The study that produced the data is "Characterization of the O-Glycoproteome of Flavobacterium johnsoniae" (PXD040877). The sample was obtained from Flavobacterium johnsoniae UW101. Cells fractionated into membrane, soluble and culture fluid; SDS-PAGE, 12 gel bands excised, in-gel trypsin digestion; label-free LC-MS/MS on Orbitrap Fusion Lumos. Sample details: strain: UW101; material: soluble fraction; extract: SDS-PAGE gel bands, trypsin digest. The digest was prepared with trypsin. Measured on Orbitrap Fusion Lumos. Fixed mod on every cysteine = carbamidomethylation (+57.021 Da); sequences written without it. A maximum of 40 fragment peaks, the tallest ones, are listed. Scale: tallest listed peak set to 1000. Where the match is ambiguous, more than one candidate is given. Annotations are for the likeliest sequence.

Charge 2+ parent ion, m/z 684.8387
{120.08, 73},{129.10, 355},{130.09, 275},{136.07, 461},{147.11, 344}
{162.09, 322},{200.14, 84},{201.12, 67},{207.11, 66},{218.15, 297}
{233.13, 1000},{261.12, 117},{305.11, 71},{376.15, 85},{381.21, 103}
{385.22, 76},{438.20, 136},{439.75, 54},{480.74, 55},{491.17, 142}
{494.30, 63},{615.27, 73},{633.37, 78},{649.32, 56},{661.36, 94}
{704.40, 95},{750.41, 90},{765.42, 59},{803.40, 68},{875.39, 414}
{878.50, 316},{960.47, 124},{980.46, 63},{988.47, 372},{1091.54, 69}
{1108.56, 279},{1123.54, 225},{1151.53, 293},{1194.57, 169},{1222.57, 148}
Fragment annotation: 233.13 = a2, 136.07 = immonium Y, 875.39 = b7, 988.47 = b8, 129.10 = y1-H2O, 147.11 = y1, 878.50 = y7, 218.15 = y2, 1151.53 = b9, 1108.56 = y9, 130.09 = y1-NH3, 1123.54 = a9, 1194.57 = a10, 1222.57 = b10, 491.17 = b4, 438.20 = b7²⁺, 960.47 = a8, 261.12 = b2, 381.21 = y3, 376.15 = b3, 200.14 = y2-H2O, 385.22 = int. DIR, 1091.54 = y9-NH3, 201.12 = y2-NH3, 494.30 = y4, 765.42 = y6, 439.75 = y7²⁺
Assignment: [Delta:H(2)C(2)]-AYDDIRDLYAK (moderate)
Neutral mass: 1367.663 Da